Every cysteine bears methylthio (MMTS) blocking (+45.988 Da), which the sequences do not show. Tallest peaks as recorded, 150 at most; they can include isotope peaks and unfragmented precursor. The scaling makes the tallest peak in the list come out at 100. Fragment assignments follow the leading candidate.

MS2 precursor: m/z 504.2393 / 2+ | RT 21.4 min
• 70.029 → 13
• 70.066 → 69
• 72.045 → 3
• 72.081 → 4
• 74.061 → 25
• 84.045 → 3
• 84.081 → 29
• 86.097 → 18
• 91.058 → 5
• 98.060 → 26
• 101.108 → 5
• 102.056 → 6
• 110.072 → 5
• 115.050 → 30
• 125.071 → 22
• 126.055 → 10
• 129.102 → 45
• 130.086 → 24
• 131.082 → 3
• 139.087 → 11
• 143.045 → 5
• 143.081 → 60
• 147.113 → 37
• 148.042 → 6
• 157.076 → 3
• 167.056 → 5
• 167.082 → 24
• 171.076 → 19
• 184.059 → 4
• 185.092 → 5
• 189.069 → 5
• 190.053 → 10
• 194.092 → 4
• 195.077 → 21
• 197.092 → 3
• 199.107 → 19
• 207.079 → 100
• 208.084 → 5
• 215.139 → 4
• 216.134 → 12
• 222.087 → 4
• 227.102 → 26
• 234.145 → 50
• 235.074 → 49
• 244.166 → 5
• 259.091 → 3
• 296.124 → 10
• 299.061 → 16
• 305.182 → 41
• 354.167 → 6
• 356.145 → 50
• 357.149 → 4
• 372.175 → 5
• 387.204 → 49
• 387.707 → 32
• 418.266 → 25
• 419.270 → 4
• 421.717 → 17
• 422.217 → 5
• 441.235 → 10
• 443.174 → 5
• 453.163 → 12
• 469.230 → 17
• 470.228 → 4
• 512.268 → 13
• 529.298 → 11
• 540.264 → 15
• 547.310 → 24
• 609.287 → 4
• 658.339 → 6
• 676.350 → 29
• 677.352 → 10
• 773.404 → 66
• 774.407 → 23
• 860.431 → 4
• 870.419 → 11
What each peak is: imm(P) 70.066, imm(E-H2O) 84.045, imm(K-NH3) 84.081, imm(L/I) 86.097, imm(K) 101.108, imm(E) 102.056, y1-H2O 129.102, y1-NH3 130.086, y1 147.113, internal SP-H2O 167.082, b2-CH4SO 171.076, internal SP 185.092, internal PE-CO 199.107, a2 207.079, a2 isotope 208.084, y2-H2O 216.134, internal PE 227.102, y2 234.145, b2 235.074, internal EE 259.091, y3 305.182, internal EEL-H2O 354.167, internal PEE 356.145, internal PEE isotope 357.149, internal EEL 372.175, y7²⁺ 387.204, y7²⁺ isotope 387.707, y4 418.266, y4 isotope 419.270, y8-H2O²⁺ 421.717, y8-H2O²⁺ isotope 422.217, internal SPEE 443.174, internal PEEL 469.230, y5-H2O 529.298, internal PEELA 540.264, y5 547.310, y6-H2O 658.339, y6 676.350, y6 isotope 677.352, y7 773.404, y7 isotope 774.407, y8 860.431
Assignment: M[Oxidation]SPEELASK
Assignment confidence: secure
Next best: none close
Backbone bonds with an ion: 8 of 8
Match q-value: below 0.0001
Protein: PHD finger protein 3 (PHF3, Q92576)
Location: 1013-1021
Organism: Homo sapiens

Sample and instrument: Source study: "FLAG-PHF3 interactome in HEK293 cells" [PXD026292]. The sample originates from Homo sapiens. Sample details: strain: HEK293T; material: cells (anti-FLAG immunoprecipitate); time: 48 h after transfection; extract: glycine eluate, trypsin digest. Digestion was done with trypsin. The mass spectrometer used was Q Exactive, with HCD as the fragmentation method.